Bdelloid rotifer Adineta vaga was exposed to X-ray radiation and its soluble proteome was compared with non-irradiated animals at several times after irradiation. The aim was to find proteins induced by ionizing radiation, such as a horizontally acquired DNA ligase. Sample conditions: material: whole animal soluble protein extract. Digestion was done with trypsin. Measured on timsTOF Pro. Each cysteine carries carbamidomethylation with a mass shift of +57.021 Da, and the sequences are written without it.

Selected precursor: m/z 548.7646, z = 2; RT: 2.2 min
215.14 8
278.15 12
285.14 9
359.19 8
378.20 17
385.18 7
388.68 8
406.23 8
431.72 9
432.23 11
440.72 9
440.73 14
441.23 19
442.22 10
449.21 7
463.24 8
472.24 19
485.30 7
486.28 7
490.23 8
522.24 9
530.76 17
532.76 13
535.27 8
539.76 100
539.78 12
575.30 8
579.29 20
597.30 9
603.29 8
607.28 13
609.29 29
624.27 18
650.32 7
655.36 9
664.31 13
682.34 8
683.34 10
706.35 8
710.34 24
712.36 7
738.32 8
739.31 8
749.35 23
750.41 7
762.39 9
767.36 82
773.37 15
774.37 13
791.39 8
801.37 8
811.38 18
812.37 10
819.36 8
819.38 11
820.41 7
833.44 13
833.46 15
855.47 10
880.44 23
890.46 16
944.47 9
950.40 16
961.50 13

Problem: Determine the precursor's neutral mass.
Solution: Using (m/z − 1.00728) × 2, the mass is 1095.515 Da.

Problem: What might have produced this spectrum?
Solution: ESLGTHGHMK
Probability correct: 99%

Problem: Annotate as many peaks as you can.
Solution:
y2 278.15
y4 472.24
y5 609.29
y6 710.34
y7 767.36
y8 880.44
y8²⁺ 440.73
b8 819.38
b9 950.40
y7-H2O 749.35
y8-H2O²⁺ 431.72
b6-H2O 607.28
b7-H2O 664.31
b8-H2O 801.37
p-H2O²⁺ 539.76

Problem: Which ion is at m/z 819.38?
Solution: The signal at m/z 819.38 is annotated b8: the first 8 residues (ESLGTHGH), charge 1+.

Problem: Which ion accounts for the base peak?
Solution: m/z 539.76 is due to p-H2O²⁺, that is, the whole peptide after loss of water.

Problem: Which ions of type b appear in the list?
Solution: b8 and b9.

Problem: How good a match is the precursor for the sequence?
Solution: The calculated value is m/z 548.7638, and the resulting error is +1.4 ppm.